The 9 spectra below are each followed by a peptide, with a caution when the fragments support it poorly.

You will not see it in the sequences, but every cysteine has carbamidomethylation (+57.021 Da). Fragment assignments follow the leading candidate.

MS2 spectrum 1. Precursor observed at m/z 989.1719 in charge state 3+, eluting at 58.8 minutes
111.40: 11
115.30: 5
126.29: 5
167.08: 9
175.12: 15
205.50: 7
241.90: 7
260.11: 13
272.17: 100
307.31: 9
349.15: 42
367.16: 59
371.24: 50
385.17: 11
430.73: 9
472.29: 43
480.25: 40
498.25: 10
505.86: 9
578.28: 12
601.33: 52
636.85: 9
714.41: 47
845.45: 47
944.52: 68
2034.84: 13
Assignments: 175.12 -> y(1); 272.17 -> y(2); 371.24 -> y(3); 472.29 -> y(4); 601.33 -> y(5); 714.41 -> y(6); 845.45 -> y(7); 944.52 -> y(8); 260.11 -> b(3)
Leading candidate: AGMVSTGLIQNGDWTFQTLVMLETVPR picked at isotope +1
How sure: 90%

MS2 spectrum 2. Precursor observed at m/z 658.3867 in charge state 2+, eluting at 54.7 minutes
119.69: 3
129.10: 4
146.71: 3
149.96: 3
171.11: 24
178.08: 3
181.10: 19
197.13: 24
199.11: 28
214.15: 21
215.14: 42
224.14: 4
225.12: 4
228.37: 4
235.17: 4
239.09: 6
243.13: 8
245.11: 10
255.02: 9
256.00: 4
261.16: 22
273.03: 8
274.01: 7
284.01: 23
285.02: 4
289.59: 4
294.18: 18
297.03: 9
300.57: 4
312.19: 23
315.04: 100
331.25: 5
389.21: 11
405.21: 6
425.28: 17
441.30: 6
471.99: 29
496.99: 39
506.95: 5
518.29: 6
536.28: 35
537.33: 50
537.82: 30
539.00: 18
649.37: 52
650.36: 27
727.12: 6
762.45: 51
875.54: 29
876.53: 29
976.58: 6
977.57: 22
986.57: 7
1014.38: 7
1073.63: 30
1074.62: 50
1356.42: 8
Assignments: 261.16 -> y(3); 389.21 -> y(4); 536.28 -> y(5); 649.37 -> y(6); 762.45 -> y(7); 875.54 -> y(8); 976.58 -> y(9); 1073.63 -> y(10); 537.33 -> y(10)++; 243.13 -> b(2); 129.10 -> y(1)-H2O; 225.12 -> b(2)-H2O; 215.14 -> a(2); 312.19 -> a(3); 425.28 -> internal-LPTL
Leading candidate: Q(deam)LPTLILFQGGK
How sure: 99%

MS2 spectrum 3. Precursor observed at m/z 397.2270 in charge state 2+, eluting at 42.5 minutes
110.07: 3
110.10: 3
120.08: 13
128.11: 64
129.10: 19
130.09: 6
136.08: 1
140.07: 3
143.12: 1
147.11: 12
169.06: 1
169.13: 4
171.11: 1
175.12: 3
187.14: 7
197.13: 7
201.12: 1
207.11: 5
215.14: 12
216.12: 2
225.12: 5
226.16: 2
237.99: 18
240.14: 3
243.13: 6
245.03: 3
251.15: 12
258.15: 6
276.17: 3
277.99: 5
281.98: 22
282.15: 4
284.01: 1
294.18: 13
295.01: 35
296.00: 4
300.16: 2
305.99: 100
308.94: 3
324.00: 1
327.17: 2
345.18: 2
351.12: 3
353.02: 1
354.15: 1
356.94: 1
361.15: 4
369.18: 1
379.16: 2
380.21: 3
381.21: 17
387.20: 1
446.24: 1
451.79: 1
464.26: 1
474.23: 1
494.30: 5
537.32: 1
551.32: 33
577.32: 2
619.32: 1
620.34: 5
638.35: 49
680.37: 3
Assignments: 147.11 -> y(1); 294.18 -> y(2); 381.21 -> y(3); 494.30 -> y(4); 551.32 -> y(5); 638.35 -> y(6); 243.13 -> b(2); 300.16 -> b(3); 129.10 -> y(1)-H2O; 130.09 -> y(1)-NH3; 276.17 -> y(2)-H2O; 620.34 -> y(6)-H2O; 225.12 -> b(2)-H2O; 282.15 -> b(3)-H2O; 128.11 -> a(1); 215.14 -> a(2); 143.12 -> internal-GL-CO; 171.11 -> internal-GL; 201.12 -> internal-LS; 240.14 -> internal-SGL-H2O; 258.15 -> internal-SGL; 345.18 -> internal-SGLS; 120.08 -> imm F
Leading candidate: (ac)-LSGLSFK
How sure: 99%

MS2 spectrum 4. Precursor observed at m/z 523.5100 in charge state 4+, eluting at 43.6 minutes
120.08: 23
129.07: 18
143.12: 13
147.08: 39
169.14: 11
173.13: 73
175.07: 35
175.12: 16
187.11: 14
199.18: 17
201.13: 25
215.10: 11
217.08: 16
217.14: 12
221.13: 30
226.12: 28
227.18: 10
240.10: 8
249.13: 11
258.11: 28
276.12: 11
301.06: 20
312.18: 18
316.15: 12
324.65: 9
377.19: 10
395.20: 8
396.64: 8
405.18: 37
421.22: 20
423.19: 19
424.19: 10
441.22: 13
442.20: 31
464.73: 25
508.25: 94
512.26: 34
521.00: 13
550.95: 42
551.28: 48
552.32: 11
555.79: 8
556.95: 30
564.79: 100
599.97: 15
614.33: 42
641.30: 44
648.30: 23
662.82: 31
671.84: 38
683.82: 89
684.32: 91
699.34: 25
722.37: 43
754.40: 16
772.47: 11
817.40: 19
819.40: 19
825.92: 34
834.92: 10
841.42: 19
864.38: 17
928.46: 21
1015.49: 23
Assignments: 175.12 -> y(1); 312.18 -> y(2); 441.22 -> y(3); 512.26 -> y(4); 641.30 -> y(5); 754.40 -> y(6); 841.42 -> y(7); 421.22 -> y(7)++; 928.46 -> y(8); 464.73 -> y(8)++; 1015.49 -> y(9); 508.25 -> y(9)++; 564.79 -> y(10)++; 614.33 -> y(11)++; 671.84 -> y(12)++; 722.37 -> y(13)++; 834.92 -> y(15)++; 556.95 -> y(15)+++; 175.07 -> b(2); 276.12 -> b(3); 423.19 -> b(4); 648.30 -> b(6); 864.38 -> b(8); 555.79 -> y(10)-H2O++; 825.92 -> y(15)-H2O++; 258.11 -> b(3)-H2O; 405.18 -> b(4)-H2O; 147.08 -> a(2); 395.20 -> a(4); 173.13 -> internal-LS-CO; 187.11 -> internal-DV-CO; 201.13 -> internal-LS; 215.10 -> internal-DV; 217.08 -> internal-TD; 221.13 -> internal-TF-CO; 226.12 -> internal-PQ; 249.13 -> internal-TF; 316.15 -> internal-TDV; 442.20 -> internal-PQTD; 120.08 -> imm F
Leading candidate: SSTFPQTDVLSSSLEAEHR
How sure: 99%

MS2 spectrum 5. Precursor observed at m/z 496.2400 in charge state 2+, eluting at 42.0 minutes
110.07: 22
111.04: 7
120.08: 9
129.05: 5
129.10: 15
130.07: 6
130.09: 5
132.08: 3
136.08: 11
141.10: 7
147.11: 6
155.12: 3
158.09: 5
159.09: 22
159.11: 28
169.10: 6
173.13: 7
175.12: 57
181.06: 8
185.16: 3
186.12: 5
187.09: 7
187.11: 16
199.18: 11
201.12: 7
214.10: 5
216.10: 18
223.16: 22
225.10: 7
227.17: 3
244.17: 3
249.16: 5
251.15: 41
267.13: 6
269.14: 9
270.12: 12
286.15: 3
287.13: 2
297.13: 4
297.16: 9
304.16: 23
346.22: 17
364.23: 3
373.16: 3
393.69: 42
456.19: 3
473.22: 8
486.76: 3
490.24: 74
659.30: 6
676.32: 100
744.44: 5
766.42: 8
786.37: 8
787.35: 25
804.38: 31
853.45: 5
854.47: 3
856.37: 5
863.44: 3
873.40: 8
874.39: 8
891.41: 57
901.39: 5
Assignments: 175.12 -> y(1); 304.16 -> y(2); 490.24 -> y(3); 676.32 -> y(4); 804.38 -> y(5); 891.41 -> y(6); 187.11 -> b(2); 158.09 -> y(1)-NH3; 286.15 -> y(2)-H2O; 287.13 -> y(2)-NH3; 473.22 -> y(3)-NH3; 659.30 -> y(4)-NH3; 786.37 -> y(5)-H2O; 787.35 -> y(5)-NH3; 393.69 -> y(5)-H2O++; 873.40 -> y(6)-H2O; 169.10 -> b(2)-H2O; 159.11 -> a(2); 216.10 -> internal-SQ; 373.16 -> internal-WW; 159.09 -> imm W
Leading candidate: VSQWWER picked at isotope +1
How sure: 90%

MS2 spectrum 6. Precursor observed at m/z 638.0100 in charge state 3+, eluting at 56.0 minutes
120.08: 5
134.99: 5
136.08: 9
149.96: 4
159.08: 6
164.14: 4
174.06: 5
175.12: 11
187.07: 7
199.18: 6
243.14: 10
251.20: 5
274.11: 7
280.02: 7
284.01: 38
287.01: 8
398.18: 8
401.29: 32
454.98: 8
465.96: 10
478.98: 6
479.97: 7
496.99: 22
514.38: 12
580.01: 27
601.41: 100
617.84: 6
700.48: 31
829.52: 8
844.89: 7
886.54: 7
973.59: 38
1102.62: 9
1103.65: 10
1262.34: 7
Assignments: 175.12 -> y(1); 401.29 -> y(3); 514.38 -> y(4); 601.41 -> y(5); 700.48 -> y(6); 829.52 -> y(7); 886.54 -> y(8); 973.59 -> y(9); 1102.62 -> y(10); 187.07 -> b(2); 274.11 -> b(3); 159.08 -> a(2); 243.14 -> internal-IE; 398.18 -> internal-SFY; 120.08 -> imm F; 136.08 -> imm Y
Leading candidate: ADSFYIIESGEVSILIR
How sure: 99%

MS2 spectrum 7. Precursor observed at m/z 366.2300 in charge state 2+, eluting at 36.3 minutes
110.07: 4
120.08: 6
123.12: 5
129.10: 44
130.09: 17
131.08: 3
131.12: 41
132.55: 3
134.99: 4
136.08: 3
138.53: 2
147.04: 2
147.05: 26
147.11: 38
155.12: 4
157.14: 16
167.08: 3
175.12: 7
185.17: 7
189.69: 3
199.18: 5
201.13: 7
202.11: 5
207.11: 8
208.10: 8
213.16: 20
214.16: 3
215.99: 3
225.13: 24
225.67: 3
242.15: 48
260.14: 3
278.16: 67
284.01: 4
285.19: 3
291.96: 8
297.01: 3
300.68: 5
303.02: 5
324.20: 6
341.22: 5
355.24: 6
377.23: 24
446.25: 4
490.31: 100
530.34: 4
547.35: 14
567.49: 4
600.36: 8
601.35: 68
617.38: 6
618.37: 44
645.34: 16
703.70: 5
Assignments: 147.11 -> y(1); 278.16 -> y(2); 377.23 -> y(3); 490.31 -> y(4); 618.37 -> y(5); 242.15 -> b(2); 355.24 -> b(3); 129.10 -> y(1)-H2O; 130.09 -> y(1)-NH3; 601.35 -> y(5)-NH3; 225.13 -> b(2)-NH3; 214.16 -> a(2); 185.17 -> internal-LV-CO; 213.16 -> internal-LV; 341.22 -> internal-QLV
Leading candidate: IQLVMK
How sure: 50%
Other possibilities: LQLVMK, 50%
Mass alone cannot separate the I and L versions.

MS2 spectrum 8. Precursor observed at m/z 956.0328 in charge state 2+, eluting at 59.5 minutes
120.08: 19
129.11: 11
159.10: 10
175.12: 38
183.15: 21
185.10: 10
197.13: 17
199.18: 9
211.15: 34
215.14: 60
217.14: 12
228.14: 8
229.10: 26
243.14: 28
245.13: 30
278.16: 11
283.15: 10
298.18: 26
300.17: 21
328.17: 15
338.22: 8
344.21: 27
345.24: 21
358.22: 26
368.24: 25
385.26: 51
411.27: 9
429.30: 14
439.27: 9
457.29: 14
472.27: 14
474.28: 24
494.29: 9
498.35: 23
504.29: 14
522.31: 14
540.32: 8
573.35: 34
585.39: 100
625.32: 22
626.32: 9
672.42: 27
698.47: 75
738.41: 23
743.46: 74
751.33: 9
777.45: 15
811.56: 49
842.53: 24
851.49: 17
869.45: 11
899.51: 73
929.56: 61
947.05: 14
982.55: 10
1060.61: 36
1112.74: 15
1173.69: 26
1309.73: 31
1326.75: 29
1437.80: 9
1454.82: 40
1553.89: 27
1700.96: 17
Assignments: 474.28 -> y(4); 1437.80 -> b(13); 439.27 -> b(4)-H2O
Leading candidate: IPFVQHLM(ox)SVAVVEAVR
How sure: 60%
Other possibilities: anything else, 40%

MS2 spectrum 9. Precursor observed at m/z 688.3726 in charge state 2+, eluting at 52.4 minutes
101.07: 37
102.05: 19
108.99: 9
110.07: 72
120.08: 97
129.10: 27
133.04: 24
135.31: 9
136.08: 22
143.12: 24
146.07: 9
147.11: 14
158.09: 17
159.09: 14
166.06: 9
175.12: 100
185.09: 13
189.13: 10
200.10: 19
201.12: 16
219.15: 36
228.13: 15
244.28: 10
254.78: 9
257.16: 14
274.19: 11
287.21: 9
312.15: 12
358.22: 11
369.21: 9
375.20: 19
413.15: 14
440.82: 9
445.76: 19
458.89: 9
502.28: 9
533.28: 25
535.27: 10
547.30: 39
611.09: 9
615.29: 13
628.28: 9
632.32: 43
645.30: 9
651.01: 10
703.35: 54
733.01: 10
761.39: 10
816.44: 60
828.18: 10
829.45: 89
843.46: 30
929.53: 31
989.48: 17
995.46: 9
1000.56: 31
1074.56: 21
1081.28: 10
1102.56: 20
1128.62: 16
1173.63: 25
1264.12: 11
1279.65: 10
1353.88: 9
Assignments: 175.12 -> y(1); 632.32 -> y(5); 703.35 -> y(6); 816.44 -> y(7); 929.53 -> y(8); 1000.56 -> y(9); 1128.62 -> y(10); 375.20 -> b(3); 158.09 -> y(1)-NH3; 615.29 -> y(5)-NH3; 219.15 -> a(2); 101.07 -> imm Q; 120.08 -> imm F; 133.04 -> imm C(cam)
Leading candidate: FVQALLAPCSLR picked at isotope +1
How sure: 65%
Other possibilities: FVQ(deam)ALLAPCSLR, 25%
Deamidation and a 13C precursor both add about 1 Da.

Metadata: Sample origin: Homo sapiens. Peptides were generated by digestion with trypsin. Precursors were fragmented using HCD.